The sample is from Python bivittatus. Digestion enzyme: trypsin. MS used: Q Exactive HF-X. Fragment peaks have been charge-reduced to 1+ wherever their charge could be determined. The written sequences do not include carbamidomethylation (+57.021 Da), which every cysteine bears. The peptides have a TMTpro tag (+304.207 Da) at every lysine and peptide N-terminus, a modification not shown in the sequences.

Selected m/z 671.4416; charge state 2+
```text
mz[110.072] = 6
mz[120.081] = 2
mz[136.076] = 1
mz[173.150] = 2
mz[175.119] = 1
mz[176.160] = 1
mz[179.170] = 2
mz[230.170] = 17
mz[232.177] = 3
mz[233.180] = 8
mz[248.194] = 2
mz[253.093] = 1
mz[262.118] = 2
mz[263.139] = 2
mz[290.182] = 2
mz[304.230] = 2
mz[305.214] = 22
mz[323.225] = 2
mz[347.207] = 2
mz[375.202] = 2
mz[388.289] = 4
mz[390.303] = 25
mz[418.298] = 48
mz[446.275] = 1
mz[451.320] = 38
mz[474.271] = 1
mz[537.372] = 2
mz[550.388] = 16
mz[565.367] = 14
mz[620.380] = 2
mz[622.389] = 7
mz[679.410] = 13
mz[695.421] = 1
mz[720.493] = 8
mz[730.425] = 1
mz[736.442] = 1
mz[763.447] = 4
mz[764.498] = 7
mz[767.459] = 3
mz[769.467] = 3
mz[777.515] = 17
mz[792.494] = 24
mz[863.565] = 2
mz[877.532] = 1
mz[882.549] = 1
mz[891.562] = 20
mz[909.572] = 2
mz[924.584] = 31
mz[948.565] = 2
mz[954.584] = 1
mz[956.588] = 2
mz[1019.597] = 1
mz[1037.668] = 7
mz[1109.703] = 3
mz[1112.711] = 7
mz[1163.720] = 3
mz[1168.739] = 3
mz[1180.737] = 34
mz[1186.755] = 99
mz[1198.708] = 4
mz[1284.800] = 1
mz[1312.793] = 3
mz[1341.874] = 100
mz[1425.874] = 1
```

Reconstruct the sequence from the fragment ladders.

Charge 2+ and m/z 671.4416 put the neutral mass of the precursor at 1340.869 Da.

y series from the C-terminal end, starting value H2O + H+ (19.018):
y1 451.320: +432.302 = K(+304.21)
y2 550.388: +99.068 = V
y4 720.493: +170.105 = a mass that would fit A + V, or G + L/I
y5 777.515: +57.022 = G
y6 924.584: +147.069 = F
Last y -> MH+ (whole peptide): 417.29 = L/I with the terminal +304.21

b-ion series, N-terminus onward, starting at 1.007 (a proton):
b1 418.298: +417.291 = L/I with the terminal +304.21
b2 565.367: +147.069 = F
b3 622.389: +57.022 = G
b4 679.410: +57.021 = G
b5 792.494: +113.084 = L/I
b6 891.562: +99.068 = V
The gap from the last b ion to the whole peptide (MH+, less water) is 432.30, which corresponds to K(+304.21)

The peptide IFGGLVK is the match, with a theoretical mass of 1340.868 Da. The mass differences alone cannot distinguish L from I.

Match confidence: almost certain, 99%
Peak annotations: F immonium = 120.081, int. FGG = 262.118, intact tag = 305.214, int. FGGL = 375.202, a1 = 390.303, b1 = 418.298, y1 = 451.320, a2 = 537.372, y2 = 550.388, b2 = 565.367, b3 = 622.389, b4 = 679.410, y4 = 720.493, a5 = 764.498, y5 = 777.515, b5 = 792.494, a6 = 863.565, b6 = 891.562, y6 = 924.584, precursor = 1341.874